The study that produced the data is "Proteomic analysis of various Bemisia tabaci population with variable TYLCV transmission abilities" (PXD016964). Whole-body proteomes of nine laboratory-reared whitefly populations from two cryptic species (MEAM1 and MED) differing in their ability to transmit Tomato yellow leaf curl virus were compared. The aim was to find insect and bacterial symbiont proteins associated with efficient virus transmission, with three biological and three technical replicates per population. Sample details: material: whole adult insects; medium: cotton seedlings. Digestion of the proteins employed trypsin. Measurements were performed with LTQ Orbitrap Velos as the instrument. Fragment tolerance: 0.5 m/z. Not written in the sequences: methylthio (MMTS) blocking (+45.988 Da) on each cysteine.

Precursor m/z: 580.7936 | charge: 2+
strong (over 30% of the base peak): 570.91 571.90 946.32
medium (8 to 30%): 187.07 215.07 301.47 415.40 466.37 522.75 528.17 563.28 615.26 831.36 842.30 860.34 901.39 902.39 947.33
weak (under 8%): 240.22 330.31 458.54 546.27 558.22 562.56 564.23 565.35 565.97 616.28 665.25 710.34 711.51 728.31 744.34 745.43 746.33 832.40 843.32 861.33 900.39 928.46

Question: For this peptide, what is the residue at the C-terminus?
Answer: K (lysine).

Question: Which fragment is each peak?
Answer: {"y4": 415.40, "y6": 615.26, "y7": 744.34, "y8": 831.36, "y9": 946.32, "b2": 215.07, "b3": 330.31, "b5": 546.27, "b7": 746.33, "b8": 860.34, "y9-18": 928.46, "b7-18": 728.31, "b8-18": 842.30, "a2 or y2-17": 187.07, "y5 or b5-18": 528.17, "y6 M+1": 616.28, "y7 M+1": 745.43, "b8 M+1": 861.33, "y9 M+1": 947.33}

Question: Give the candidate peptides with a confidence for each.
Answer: TIDSESINPGK
Confidence: 0.99